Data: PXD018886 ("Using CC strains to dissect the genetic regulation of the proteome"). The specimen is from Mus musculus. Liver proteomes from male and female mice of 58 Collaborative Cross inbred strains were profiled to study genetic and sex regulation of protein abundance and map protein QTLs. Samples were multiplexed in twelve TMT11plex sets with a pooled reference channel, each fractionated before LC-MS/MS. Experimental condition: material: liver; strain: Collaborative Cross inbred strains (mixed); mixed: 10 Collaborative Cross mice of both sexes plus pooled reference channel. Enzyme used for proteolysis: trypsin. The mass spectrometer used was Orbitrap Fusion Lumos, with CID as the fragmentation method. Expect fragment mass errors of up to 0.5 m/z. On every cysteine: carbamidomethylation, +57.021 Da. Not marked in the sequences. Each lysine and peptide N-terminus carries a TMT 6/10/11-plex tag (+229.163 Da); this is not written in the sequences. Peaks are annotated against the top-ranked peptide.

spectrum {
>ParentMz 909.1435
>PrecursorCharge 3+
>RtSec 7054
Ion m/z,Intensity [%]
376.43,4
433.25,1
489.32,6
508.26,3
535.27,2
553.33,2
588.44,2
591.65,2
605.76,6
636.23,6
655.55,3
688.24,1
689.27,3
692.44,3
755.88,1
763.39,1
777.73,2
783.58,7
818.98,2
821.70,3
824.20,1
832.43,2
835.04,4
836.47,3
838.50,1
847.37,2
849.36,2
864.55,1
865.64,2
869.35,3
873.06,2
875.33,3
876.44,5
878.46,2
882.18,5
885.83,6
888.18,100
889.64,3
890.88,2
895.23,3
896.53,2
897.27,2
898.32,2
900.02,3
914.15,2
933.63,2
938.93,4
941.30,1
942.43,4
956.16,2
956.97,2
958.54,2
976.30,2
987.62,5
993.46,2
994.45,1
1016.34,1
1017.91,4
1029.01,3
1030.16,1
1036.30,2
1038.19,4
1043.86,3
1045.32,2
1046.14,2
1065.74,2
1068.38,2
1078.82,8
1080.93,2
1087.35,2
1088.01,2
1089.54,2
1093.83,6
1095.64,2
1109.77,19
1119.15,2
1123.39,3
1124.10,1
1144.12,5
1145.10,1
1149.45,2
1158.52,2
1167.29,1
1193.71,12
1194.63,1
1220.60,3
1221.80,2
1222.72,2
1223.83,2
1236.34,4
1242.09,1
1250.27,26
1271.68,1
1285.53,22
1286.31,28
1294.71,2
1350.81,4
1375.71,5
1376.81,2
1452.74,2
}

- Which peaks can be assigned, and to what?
  508.26 y5, 1375.71 y12, 636.23 b4, 832.43 b6, 889.64 b7, 1350.81 b11, 1109.77 b18^2, 1193.71 b20^2, 1250.27 b21^2, 1285.53 b22^2, 958.54 b8-H2O, 1376.81 y12 M+1

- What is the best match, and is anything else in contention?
  - YGGEPVGSFVQPCLRPLMPAIAH	99%

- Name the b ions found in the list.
  b4, b6, b7, b11, b18, b20, b21 and b22.

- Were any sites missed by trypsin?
  It has none.

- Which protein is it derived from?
  Glycogen debranching enzyme (Agl, F8VPN4), residues 596 to 618.